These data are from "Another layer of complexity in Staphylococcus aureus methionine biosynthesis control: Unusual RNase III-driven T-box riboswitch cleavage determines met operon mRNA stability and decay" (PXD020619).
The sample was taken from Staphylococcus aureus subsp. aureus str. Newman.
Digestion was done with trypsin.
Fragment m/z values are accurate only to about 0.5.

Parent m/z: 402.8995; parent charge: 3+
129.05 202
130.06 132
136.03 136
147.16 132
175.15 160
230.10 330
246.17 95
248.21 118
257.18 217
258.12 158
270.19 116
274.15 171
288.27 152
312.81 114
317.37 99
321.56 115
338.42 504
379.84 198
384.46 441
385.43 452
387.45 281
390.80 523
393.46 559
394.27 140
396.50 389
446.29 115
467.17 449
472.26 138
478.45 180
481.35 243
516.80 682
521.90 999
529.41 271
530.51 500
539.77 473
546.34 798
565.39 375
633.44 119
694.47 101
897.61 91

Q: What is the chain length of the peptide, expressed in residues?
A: Number of residues: 10.

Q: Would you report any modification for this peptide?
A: No modifications to list.

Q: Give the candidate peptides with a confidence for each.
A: RLKDEGVYVK
Estimated confidence: 0.99
Other possibilities: none in contention

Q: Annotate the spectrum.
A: 129.05 [a1 or y1-H2O]; 136.03 [Imm-Y]; 147.16 [y1]; 246.17 [y2]; 257.18 [b4++]; 270.19 [b2]; 312.81 [b5-H2O++]; 321.56 [b5++ or b8+++]; 390.80 [b7-H2O++]; 472.26 [b8-H2O++]; 481.35 [b8++]; 521.90 [b9-H2O++]; 565.39 [y5]; 694.47 [y6]